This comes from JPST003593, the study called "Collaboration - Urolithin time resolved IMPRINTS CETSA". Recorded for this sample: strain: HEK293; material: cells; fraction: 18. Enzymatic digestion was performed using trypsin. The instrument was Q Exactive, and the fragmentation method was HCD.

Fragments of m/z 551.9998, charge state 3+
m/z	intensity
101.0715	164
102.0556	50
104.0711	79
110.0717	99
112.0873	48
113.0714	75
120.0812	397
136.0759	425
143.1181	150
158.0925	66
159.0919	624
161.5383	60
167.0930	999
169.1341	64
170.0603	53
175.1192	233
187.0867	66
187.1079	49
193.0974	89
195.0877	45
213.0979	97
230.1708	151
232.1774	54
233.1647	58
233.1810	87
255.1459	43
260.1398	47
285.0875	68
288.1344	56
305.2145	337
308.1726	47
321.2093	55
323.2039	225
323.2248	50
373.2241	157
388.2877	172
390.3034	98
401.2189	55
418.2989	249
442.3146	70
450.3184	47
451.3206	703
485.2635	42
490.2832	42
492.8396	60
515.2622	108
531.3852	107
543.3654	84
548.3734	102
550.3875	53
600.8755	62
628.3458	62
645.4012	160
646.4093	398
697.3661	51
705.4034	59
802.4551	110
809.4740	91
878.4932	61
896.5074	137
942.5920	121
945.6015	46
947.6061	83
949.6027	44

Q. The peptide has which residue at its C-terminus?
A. Lysine (K)

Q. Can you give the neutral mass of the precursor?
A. Evaluating 3 × (m/z − 1.00728) gives 1652.978 Da.

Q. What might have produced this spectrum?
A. (tmtpro)-LLDYSLH(cam)K(tmtpro)
How sure: 90%

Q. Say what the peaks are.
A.
  110.0717 imm(H)
  136.0759 imm(Y)
  305.2145 cleaved tag
  323.2039 y2(2+)
  390.3034 a1
  418.2989 b1
  451.3206 y1
  531.3852 b2
  645.4012 y2
  646.4093 b3
  809.4740 b4
  878.4932 b5-H2O
  896.5074 b5

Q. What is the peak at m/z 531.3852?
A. The peak at m/z 531.3852 comes from b2, that is, the first 2 residues (LL), charge 1+.